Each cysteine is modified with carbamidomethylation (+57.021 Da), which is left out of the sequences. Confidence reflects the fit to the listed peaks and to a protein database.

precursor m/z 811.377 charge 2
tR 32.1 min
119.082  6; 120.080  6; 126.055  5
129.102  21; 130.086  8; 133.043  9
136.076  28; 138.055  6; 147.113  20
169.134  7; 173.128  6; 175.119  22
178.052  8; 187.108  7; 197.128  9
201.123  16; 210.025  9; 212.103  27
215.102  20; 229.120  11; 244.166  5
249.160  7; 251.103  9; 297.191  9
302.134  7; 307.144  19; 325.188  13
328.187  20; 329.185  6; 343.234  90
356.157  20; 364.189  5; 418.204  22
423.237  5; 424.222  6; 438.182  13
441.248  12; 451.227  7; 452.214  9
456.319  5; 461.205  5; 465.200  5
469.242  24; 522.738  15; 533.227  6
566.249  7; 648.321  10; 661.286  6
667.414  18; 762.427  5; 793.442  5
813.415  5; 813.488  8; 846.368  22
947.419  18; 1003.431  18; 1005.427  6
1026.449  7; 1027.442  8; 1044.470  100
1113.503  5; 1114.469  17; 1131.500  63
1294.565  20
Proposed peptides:
1. VDLYSPTGQQDQDR: near certain
Intensity explained: 48% | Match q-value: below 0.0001 | Protein: Uncharacterized protein (JEQ12_019975, A0A6P3TAY9) | Species: Ovis aries | Residues the ladder does not order: V1-D2, G8-Q9, Q12-D13
Assignments: y1 = 175.12; y3 = 418.20; y4 = 533.23; y5 = 661.29; y7 = 846.37; y8 = 947.42; y9 = 1044.47; y9(2+) = 522.74; y10 = 1131.50; y10(2+) = 566.25; y11 = 1294.57; b2 = 215.10; b3 = 328.19; y9-H2O = 1026.45; y9-NH3 = 1027.44; y10-NH3 = 1114.47; a2 = 187.11; DL-CO internal = 201.12; DL internal = 229.12; YS internal = 251.10; LYS internal = 364.19; Y immonium = 136.08

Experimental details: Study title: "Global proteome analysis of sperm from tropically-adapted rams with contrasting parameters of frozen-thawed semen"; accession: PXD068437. The material is from Ovis aries. Sample conditions: strain: hair sheep. The proteins had been digested by trypsin. The spectra were recorded on Q Exactive Plus.